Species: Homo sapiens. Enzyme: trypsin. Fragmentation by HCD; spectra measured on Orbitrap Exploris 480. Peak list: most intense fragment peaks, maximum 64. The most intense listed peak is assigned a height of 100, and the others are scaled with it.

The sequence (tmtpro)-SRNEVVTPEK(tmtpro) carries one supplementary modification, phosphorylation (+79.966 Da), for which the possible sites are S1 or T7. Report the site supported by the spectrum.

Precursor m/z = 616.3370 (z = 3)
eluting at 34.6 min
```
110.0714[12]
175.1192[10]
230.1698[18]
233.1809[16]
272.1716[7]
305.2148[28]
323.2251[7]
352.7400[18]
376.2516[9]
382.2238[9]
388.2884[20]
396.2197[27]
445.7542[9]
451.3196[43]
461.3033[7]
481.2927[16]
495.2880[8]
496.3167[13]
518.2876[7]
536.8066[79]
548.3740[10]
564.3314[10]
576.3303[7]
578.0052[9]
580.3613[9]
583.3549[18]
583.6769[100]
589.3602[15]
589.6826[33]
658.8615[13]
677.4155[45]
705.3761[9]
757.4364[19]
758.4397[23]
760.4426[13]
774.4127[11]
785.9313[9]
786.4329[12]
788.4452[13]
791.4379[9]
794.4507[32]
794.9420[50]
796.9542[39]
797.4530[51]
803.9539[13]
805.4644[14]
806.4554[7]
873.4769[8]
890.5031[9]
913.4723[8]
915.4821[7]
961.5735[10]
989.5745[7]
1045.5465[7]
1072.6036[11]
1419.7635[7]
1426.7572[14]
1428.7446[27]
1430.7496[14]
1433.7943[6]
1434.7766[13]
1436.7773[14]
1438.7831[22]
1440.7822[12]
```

Modified at T7: (tmtpro)-SRNEVVT(ph)PEK(tmtpro). b4 2+ at 396.2197, b5 2+ at 445.7542 and b4 at 791.4379 can be matched with the modification on T7, but not with it on S1.

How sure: very high, 99%
Annotated peaks: 305.21 -> cleaved tag, 396.22 -> b4 2+, 445.75 -> b5 2+, 451.32 -> y1, 495.29 -> b6 2+, 536.81 -> b7-H3PO4 2+, 580.36 -> y2, 583.68 -> precursor-H3PO4 3+, 677.42 -> y3, 774.41 -> b4-NH3, 791.44 -> b4, 873.48 -> b5-NH3, 890.50 -> b5, 961.57 -> a6, 989.57 -> b6, 1072.60 -> b7-H3PO4